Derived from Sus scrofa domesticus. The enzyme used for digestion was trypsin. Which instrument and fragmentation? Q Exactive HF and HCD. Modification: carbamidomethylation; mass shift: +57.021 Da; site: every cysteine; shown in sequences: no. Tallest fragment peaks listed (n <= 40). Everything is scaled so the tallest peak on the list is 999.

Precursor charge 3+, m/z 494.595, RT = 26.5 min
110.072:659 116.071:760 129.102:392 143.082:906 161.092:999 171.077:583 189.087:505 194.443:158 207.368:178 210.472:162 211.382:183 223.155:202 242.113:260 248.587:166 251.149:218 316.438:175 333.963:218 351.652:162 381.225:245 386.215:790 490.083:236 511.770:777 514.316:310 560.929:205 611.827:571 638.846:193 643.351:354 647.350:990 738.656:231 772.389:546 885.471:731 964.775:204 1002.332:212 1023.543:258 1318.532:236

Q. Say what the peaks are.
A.
110.072,imm. H
161.092,a2+
171.077,b2-H2O+
189.087,b2+
223.155,int LH-CO
242.113,b3-H2O+
251.149,int LH
386.215,y3+
511.770,y8++
514.316,y4+
611.827,y10++
638.846,y11-NH3++
643.351,y5+
647.350,y11++
772.389,y6+
885.471,y7+

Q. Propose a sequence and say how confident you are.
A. STASLHLEEKPNR - secure